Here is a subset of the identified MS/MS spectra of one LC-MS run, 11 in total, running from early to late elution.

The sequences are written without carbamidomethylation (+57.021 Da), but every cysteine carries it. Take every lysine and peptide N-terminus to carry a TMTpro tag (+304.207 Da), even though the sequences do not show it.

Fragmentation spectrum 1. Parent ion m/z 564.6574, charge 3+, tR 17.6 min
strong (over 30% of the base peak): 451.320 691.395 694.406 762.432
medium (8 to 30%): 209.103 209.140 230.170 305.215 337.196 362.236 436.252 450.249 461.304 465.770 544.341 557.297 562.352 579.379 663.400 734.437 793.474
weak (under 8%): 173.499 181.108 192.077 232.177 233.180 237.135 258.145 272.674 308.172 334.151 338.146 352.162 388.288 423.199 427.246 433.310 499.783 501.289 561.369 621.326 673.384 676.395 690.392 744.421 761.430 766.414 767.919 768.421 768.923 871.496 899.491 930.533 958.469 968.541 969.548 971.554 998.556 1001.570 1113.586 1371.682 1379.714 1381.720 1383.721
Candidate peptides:
- GVTEAHVDQK | 0.99
Precursor mass error: +0.3 ppm; Explained intensity: 82%; Bond coverage: 9 of 9
Peak identities:
int AH-28: 181.108
int AH: 209.103
int HV-28: 209.140
int HV: 237.135
intact tag: 305.215
int AHV: 308.172
int EAH: 338.146
int HVD: 352.162
b1: 362.236
int AHVD: 423.199
a2: 433.310
b6^2+: 450.249
y1: 451.320
b2: 461.304
y5^2+: 465.770
b7^2+: 499.783
y6^2+: 501.289
b3-18: 544.341
b8^2+: 557.297
y2-18: 561.369
b3: 562.352
y2: 579.379
b9^2+: 621.326
a4: 663.400
b4-18: 673.384
y3-18: 676.395
b4: 691.395
y3: 694.406
a5: 734.437
b5-18: 744.421
b5: 762.432
y4: 793.474
a6: 871.496
b6: 899.491
y5: 930.533
b7: 998.556
y6: 1001.570
b8: 1113.586

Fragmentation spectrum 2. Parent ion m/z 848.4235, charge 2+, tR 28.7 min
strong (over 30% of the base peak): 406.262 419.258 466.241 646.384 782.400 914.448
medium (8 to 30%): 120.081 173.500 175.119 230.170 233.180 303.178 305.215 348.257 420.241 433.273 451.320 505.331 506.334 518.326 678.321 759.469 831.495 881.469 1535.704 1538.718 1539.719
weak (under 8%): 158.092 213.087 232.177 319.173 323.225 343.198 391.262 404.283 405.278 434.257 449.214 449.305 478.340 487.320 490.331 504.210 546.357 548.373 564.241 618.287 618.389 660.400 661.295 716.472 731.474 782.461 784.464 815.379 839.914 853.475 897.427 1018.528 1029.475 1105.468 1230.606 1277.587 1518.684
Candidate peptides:
- NFTDVHPDYGAR | 0.99
Precursor mass error: -0.8 ppm; Explained intensity: 47%; Bond coverage: 8 of 11; From protein: Catalase (Cat, P04762)
Peak identities:
imm F: 120.081
y1-17: 158.092
y1: 175.119
int PD: 213.087
y3: 303.178
intact tag: 305.215
a1: 391.262
b1: 419.258
y4-17: 449.214
y4: 466.241
int PDYGA: 504.210
y5-17: 564.241
y6-17: 661.295
y6: 678.321
b4: 782.400
y7: 815.379
precursor-17^2+: 839.914
a5: 853.475
b5: 881.469
y8-17: 897.427
y8: 914.448
b6: 1018.528
y9: 1029.475
b8: 1230.606
y11: 1277.587

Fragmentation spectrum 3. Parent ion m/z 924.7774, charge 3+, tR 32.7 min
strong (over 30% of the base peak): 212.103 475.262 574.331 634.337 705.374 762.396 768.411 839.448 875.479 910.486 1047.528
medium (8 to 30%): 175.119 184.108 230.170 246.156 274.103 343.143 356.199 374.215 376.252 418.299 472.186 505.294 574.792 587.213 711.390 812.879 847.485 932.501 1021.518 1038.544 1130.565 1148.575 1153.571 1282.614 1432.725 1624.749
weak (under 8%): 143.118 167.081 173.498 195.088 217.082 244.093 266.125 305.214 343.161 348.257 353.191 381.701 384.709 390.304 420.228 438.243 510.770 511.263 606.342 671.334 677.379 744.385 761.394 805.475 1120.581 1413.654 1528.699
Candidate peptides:
- AEEAGIGDTPNMEDQAAGHVTQAR | 0.99
Precursor mass error: -0.1 ppm; Explained intensity: 90%; Bond coverage: 22 of 23
Peak identities:
y1: 175.119
int PN-28: 184.108
int GH: 195.088
int PN: 212.103
int DT: 217.082
int DQ: 244.093
y2: 246.156
int AGH: 266.125
int GDT: 274.103
intact tag: 305.214
int PNM: 343.143
int GIGD: 343.161
a1: 348.257
y6^2+: 356.199
y3: 374.215
b1: 376.252
y7^2+: 384.709
y8^2+: 420.228
int PNME: 472.186
y4: 475.262
b2: 505.294
y10-18^2+: 510.770
y10-17^2+: 511.263
y5: 574.331
int PNMED: 587.213
a3: 606.342
b3: 634.337
a4: 677.379
b4: 705.374
y6: 711.390
b5-18: 744.385
b5: 762.396
y7: 768.411
y15^2+: 812.879
y8: 839.448
a6: 847.485
b6: 875.479
y9: 910.486
b7: 932.501
y10-17: 1021.518
y10: 1038.544
b8: 1047.528
a9: 1120.581
b9-18: 1130.565
b9: 1148.575
y11: 1153.571
y12: 1282.614
y13: 1413.654
y15: 1624.749

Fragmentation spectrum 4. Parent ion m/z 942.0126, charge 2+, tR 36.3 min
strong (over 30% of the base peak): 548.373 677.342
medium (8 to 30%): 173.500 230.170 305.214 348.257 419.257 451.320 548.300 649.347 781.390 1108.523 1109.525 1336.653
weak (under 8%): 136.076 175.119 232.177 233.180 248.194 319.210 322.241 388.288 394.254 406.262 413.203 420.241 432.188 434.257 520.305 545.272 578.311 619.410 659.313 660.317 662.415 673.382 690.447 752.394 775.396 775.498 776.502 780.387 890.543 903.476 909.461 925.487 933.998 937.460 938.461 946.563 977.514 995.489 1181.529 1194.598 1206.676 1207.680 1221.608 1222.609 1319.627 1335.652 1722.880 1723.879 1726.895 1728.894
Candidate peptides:
- NEEPYGNLNPK | 0.99
Precursor mass error: +1.3 ppm; Explained intensity: 61%; Bond coverage: 8 of 10; From protein: Phosphatidylinositol 4-kinase type 2-alpha (Pi4k2a, Q99M64)
Peak identities:
imm Y: 136.076
intact tag: 305.214
b1: 419.257
int PYGN: 432.188
y1: 451.320
a2: 520.305
int PYGNL: 545.272
b2: 548.300
y2: 548.373
a3: 649.347
int PYGNLN: 659.313
b3-17: 660.317
y3: 662.415
b3: 677.342
y4: 775.498
a5: 909.461
b5: 937.460
b5 13C: 938.461
y6: 946.563
b7: 1108.523
b7 13C: 1109.525
y8: 1206.676
b8: 1221.608
b8 13C: 1222.609
b9: 1335.652

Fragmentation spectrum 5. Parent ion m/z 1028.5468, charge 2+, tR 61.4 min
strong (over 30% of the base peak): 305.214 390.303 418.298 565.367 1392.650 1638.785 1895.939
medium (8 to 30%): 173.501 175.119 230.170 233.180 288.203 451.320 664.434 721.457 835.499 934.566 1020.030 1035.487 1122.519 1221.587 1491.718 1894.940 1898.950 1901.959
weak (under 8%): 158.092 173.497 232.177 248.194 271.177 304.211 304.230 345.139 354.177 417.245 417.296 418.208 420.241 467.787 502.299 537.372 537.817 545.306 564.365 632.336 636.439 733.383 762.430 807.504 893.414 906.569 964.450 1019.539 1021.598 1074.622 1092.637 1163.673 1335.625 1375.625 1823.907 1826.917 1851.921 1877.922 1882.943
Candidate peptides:
- IFVGNVSAACTSQELR | 0.99
Precursor mass error: +2.3 ppm; Explained intensity: 76%; Bond coverage: 15 of 15; From protein: RNA-binding protein 14 (Rbm14, M0R9Q1)
Peak identities:
y1-17: 158.092
y1: 175.119
y2-17: 271.177
y2: 288.203
intact tag: 305.214
int SQE: 345.139
a1: 390.303
y3: 417.245
int FVGN: 418.208
b1: 418.298
a2: 537.372
y4: 545.306
b2: 565.367
y5: 632.336
a3: 636.439
b3: 664.434
b4: 721.457
y6: 733.383
a5: 807.504
b5: 835.499
y7: 893.414
a6: 906.569
b6: 934.566
y8: 964.450
precursor-18^2+: 1019.539
precursor-17^2+: 1020.030
b7: 1021.598
y9: 1035.487
b8-18: 1074.622
b8: 1092.637
y10: 1122.519
b9: 1163.673
y11: 1221.587
y12: 1335.625
y13-17: 1375.625
y13: 1392.650
y14: 1491.718
y15: 1638.785

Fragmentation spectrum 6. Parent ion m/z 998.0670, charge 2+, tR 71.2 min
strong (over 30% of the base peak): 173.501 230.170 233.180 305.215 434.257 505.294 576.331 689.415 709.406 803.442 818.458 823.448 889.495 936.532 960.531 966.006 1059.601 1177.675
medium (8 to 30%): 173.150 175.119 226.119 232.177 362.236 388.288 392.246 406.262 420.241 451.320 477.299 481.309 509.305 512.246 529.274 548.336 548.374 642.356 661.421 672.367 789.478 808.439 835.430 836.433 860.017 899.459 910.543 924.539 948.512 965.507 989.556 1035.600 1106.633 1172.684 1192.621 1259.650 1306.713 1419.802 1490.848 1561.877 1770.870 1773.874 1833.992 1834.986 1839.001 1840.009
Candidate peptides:
- EAALEAAVLNKEE | 0.99
Precursor mass error: +0.7 ppm; Explained intensity: 60%; Bond coverage: 12 of 12; From protein: Family with sequence similarity 120 member A (Fam120a, D4AB03)
Peak identities:
intact tag: 305.215
a1: 406.262
b1: 434.257
a2: 477.299
b2: 505.294
a3: 548.336
b3: 576.331
a4: 661.421
b4: 689.415
y3: 709.406
int LNKE: 789.478
b5: 818.458
y4: 823.448
b11^2+: 860.017
b6: 889.495
b12^2+: 924.539
y5: 936.532
b7: 960.531
precursor-17^2+: 989.556
y6: 1035.600
b8: 1059.601
y7: 1106.633
b9: 1172.684
y8: 1177.675
y9: 1306.713
y10: 1419.802
y11: 1490.848
y12: 1561.877

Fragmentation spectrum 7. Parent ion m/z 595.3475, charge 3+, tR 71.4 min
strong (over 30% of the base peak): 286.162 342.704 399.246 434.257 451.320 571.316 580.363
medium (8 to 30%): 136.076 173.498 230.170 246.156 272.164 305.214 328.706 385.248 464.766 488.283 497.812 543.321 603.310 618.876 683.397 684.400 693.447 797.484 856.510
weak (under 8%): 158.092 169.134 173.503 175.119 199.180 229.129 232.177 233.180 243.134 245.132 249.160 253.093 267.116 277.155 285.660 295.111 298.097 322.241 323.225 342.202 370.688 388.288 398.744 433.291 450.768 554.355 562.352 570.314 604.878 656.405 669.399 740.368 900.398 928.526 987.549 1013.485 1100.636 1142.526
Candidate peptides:
- EHLLMYLEK | 0.99
Precursor mass error: +0.4 ppm; Explained intensity: 71%; Bond coverage: 8 of 8; From protein: Tropomodulin-2 (Tmod2, P70566)
Peak identities:
imm Y: 136.076
int LE: 243.134
int LM: 245.132
int MY-28: 267.116
b2-18^2+: 277.155
b2^2+: 286.162
int MY: 295.111
intact tag: 305.214
b3^2+: 342.704
b4^2+: 399.246
b1: 434.257
y1: 451.320
b5^2+: 464.766
a2: 543.321
y2-18: 562.352
b2: 571.316
y2: 580.363
a3: 656.405
b3: 684.400
y3: 693.447
b4: 797.484
y4: 856.510
b5: 928.526
y5: 987.549
y6: 1100.636

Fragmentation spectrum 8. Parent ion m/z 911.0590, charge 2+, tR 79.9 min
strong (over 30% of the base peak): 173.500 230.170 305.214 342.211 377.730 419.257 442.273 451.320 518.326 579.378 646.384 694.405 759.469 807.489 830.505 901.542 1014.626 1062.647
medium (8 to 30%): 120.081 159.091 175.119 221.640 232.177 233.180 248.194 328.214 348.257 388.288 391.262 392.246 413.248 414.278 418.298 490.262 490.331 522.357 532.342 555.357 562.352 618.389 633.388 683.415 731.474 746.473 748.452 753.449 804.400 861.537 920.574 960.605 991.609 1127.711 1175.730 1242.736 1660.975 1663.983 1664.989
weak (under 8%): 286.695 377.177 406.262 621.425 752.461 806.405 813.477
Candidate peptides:
- NVQIAAILDQK | 0.99
Precursor mass error: +1.0 ppm; Explained intensity: 60%; Bond coverage: 10 of 10; From protein: RUN and FYVE domain containing 2 (Rufy2, A0A0G2K4D6)
Peak identities:
intact tag: 305.214
a1: 391.262
b1: 419.257
y1: 451.320
a2: 490.331
b2: 518.326
y2-17: 562.352
y2: 579.378
a3: 618.389
b3: 646.384
y3: 694.405
a4: 731.474
b4: 759.469
y4: 807.489
b5-17: 813.477
b5: 830.505
b6: 901.542
y5: 920.574
y6: 991.609
b7: 1014.626
y7: 1062.647
b8: 1127.711
y8: 1175.730
b9: 1242.736

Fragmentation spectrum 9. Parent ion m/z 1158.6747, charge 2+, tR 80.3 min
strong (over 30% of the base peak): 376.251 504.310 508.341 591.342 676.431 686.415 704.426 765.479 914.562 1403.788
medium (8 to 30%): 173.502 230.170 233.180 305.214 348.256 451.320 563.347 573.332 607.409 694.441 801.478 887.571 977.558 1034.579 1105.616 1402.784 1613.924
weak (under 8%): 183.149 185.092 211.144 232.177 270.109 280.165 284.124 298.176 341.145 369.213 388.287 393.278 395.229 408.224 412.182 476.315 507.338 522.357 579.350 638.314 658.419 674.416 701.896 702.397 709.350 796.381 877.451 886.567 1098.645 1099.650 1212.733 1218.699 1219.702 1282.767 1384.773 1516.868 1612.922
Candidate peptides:
- AQSLPLPSLAGPDASVGK | 0.99
Precursor mass error: +0.1 ppm; Explained intensity: 84%; Bond coverage: 15 of 17
Peak identities:
int LP-28: 183.149
int PS: 185.092
int LP: 211.144
int GPD: 270.109
int SLP-18: 280.165
int PDA: 284.124
int SLP: 298.176
intact tag: 305.214
int AGPD: 341.145
a1: 348.256
int PSLA: 369.213
b1: 376.251
int PLPS: 395.229
y1: 451.320
a2: 476.315
b2: 504.310
y2: 508.341
a3: 563.347
b3-18: 573.332
int PLPSLA: 579.350
b3: 591.342
y3: 607.409
y4-18: 676.431
b4-18: 686.415
y4: 694.441
y12^2+: 701.896
b4: 704.426
y5: 765.479
b5: 801.478
a6: 886.567
b6: 914.562
y7: 977.558
y8: 1034.579
b8: 1098.645
b8 13C: 1099.650
y9: 1105.616
y10: 1218.699
y10 13C: 1219.702
b10: 1282.767
y12-18: 1384.773
y12: 1402.784
y14: 1612.922

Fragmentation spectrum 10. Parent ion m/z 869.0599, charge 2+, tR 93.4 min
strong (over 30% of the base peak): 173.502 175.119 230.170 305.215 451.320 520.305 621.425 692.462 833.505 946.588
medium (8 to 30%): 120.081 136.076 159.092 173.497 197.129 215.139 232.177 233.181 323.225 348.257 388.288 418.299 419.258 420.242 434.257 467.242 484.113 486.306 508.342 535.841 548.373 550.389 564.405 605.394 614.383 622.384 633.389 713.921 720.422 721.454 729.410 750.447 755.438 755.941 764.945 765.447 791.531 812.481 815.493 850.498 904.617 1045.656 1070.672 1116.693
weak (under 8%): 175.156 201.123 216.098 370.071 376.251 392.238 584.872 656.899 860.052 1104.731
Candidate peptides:
- NTISLLVAGLK | 0.99
Precursor mass error: -0.3 ppm; Explained intensity: 46%; Bond coverage: 10 of 10
Peak identities:
int TI-18: 197.129
int IS: 201.123
int TI: 215.139
intact tag: 305.215
b1: 419.258
y1: 451.320
b2: 520.305
y2: 564.405
a3: 605.394
y3: 621.425
b3: 633.389
y4: 692.462
b4: 720.422
y5: 791.531
b5-18: 815.493
b5: 833.505
precursor-18^2+: 860.052
y6: 904.617
b6: 946.588
b7: 1045.656
y8: 1104.731
b8: 1116.693

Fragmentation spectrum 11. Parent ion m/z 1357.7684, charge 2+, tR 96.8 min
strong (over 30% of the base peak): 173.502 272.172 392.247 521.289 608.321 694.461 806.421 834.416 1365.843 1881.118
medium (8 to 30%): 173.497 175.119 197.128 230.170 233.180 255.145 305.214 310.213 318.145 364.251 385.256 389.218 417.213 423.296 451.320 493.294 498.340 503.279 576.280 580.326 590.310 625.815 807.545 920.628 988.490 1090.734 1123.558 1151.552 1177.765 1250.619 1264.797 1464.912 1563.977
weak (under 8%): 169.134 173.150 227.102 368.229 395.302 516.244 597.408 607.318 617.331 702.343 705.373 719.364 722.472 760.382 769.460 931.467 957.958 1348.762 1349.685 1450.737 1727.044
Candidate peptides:
- SESPEPGYVVTSSGLLLPVLLPR | 0.99
Precursor mass error: -0.2 ppm; Explained intensity: 83%; Bond coverage: 21 of 22; From protein: Alsin (Als2, P0C5Y8)
Peak identities:
int PV-28: 169.134
y1: 175.119
int PV: 197.128
int PE: 227.102
y2-17: 255.145
y2: 272.172
intact tag: 305.214
int LPV: 310.213
int PGY: 318.145
a1: 364.251
y3-17: 368.229
y3: 385.256
b1: 392.247
int PGYV: 417.213
int LLPV: 423.296
a2: 493.294
y4: 498.340
b2-18: 503.279
b2: 521.289
a3: 580.326
b3-18: 590.310
y5: 597.408
b3: 608.321
int PGYVVT: 617.331
y6: 694.461
b4: 705.373
a5: 806.421
y7: 807.545
b5: 834.416
y8: 920.628
b6: 931.467
b7: 988.490
y10: 1090.734
a8: 1123.558
b8: 1151.552
y11: 1177.765
b9: 1250.619
y12: 1264.797
precursor-18^2+: 1348.762
b10: 1349.685
y13: 1365.843
b11: 1450.737
y14: 1464.912
y15: 1563.977
y16: 1727.044
y18: 1881.118

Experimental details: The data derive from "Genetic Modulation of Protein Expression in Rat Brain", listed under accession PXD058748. Sample origin: Rattus norvegicus. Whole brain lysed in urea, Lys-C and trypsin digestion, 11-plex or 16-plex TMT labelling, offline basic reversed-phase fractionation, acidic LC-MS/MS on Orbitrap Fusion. Experimental condition: material: whole brain. Digested with trypsin. Instrument: Orbitrap Fusion; fragmentation: HCD.